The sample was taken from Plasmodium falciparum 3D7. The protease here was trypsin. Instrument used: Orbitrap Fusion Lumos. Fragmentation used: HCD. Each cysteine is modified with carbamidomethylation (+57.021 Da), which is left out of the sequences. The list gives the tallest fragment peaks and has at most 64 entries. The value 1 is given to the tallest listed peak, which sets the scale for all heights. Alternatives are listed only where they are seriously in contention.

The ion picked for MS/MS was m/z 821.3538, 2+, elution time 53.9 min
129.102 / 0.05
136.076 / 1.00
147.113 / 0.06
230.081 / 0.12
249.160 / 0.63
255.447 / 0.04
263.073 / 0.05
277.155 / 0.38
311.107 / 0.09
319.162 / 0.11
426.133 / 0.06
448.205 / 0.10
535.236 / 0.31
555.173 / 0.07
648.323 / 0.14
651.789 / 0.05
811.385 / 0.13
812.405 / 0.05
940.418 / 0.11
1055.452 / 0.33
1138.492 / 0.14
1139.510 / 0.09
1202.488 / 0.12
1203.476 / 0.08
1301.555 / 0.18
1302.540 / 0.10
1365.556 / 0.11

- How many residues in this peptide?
  It contains 13 residues.

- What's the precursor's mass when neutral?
  1640.693 Da, found by subtracting 1.00728 from the m/z and multiplying the difference by 2.

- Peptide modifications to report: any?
  Yes, this peptide has oxidation on M4.

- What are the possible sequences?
  YLYM(+15.99)DEYLSEGDK, very strong, 99%

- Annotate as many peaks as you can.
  {"imm. Y": 136.076, "a2+": 249.160, "b2+": 277.155, "y9+": 1055.452, "y5+": 535.236, "y11-CH4SO+": 1301.555, "y10-CH4SO+": 1138.492, "y6+": 648.323, "y7+": 811.385, "y10+": 1202.488, "y8+": 940.418, "y11+": 1365.556, "y3+": 319.162, "y4+": 448.205, "internal-YM(+15.99)": 311.107, "internal-YM(+15.99)DE": 555.173, "internal-YM(+15.99)D": 426.133, "y1+": 147.113, "y1-H2O+": 129.102}

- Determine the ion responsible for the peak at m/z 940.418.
  m/z 940.418 is identified as y8+, representing the last 8 residues (EYLSEGDK), charge 1+.

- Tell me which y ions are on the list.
  y1, y3, y4, y5, y6, y7, y8, y9, y10 and y11.